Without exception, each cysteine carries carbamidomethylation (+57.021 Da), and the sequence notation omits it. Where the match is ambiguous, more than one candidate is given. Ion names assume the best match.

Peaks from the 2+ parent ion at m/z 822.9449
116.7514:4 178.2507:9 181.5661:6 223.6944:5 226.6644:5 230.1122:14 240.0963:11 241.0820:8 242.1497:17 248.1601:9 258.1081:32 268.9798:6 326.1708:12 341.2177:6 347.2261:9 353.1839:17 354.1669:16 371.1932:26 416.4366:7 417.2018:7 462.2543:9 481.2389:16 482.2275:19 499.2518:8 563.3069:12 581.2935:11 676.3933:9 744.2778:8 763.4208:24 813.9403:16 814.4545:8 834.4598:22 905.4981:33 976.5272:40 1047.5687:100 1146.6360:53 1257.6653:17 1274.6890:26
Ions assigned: 248.1601 is y2 +TK, 347.2261 is y3 +V, 462.2543 is y4 +D, 563.3069 is y5 +T, 676.3933 is y6 +L, 763.4208 is y7 +S, 834.4598 is y8 +A, 905.4981 is y9 +A, 976.5272 is y10 +A, 1047.5687 is y11 +A, 1146.6360 is y12 +V, 1274.6890 is y13 +Q, 258.1081 is b2 +QE, 371.1932 is b3 +I, 499.2518 is b4 +Q, 1257.6653 is y13-NH3, 240.0963 is b2-H2O, 241.0820 is b2-NH3, 353.1839 is b3-H2O, 354.1669 is b3-NH3, 481.2389 is b4-H2O, 482.2275 is b4-NH3, 581.2935 is b5-NH3, 230.1122 is a2, 813.9403 is prec-H2O++, 242.1497 is internal IQ, 341.2177 is internal IQV, 417.2018 is internal SLTD
Candidate: QEIQVAAAASLTDVTK (almost certain, 99%)
PTMs: none | Formula: C70H121N19O26 | Calculated mass: 1643.8730 Da | Precursor error: +1.4 ppm | Share of listed intensity explained: 89% | Residues whose order the peaks leave open: Q1-E2, T15-K16

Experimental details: The specimen is from Staphylococcus aureus. Digestion enzyme: trypsin. Mass spectrometer: Orbitrap Fusion Lumos.